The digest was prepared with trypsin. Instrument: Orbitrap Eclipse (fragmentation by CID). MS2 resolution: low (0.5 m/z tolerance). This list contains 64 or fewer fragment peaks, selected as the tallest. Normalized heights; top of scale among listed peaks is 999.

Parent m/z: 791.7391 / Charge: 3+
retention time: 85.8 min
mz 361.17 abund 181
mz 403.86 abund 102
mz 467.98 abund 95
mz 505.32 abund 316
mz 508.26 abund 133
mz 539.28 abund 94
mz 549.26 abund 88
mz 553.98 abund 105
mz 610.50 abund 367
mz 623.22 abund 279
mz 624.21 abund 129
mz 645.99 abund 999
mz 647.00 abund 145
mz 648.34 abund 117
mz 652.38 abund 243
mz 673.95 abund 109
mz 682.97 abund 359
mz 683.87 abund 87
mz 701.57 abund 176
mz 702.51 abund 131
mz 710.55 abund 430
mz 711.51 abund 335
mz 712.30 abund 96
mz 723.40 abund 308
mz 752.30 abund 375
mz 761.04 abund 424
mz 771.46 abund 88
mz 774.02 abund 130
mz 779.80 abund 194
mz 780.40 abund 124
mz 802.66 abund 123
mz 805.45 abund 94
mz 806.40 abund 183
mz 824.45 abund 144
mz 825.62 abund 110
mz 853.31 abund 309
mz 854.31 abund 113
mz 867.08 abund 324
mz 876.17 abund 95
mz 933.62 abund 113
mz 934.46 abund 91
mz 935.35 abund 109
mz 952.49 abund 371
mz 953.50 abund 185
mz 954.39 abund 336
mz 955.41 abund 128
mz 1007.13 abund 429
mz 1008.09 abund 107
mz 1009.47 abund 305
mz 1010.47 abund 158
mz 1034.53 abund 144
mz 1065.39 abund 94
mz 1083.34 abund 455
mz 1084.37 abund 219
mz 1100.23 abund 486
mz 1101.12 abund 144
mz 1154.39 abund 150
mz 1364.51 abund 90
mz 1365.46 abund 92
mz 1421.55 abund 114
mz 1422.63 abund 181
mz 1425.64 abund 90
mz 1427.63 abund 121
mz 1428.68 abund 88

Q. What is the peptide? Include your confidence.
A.
1) (tmtpro)-AYIATQGPLAETTEDFWR - very high, 99%

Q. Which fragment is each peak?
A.
361.17 → y2
505.32 → b7++
508.26 → y3
539.28 → b2
610.50 → b9++
623.22 → y4
624.21 → y4 M+1
645.99 → b10++
652.38 → b3
673.95 → y11-H2O++
682.97 → y11++
701.57 → b11-H2O++
710.55 → b11++
723.40 → b4
752.30 → y5
761.04 → b12++
806.40 → b5-H2O
824.45 → b5
853.31 → y6
854.31 → y6 M+1
867.08 → b14-H2O++
876.17 → b14++
933.62 → b15++
952.49 → b6
953.50 → b6 M+1
954.39 → y7
955.41 → y7 M+1
1007.13 → b16++
1009.47 → b7
1010.47 → b7 M+1
1065.39 → y8-H2O
1083.34 → y8
1084.37 → y8 M+1
1100.23 → b17++
1154.39 → y9
1364.51 → y11
1365.46 → y11 M+1
1421.55 → y12

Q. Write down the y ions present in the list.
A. y2, y3, y4, y5, y6, y7, y8, y9, y11 and y12.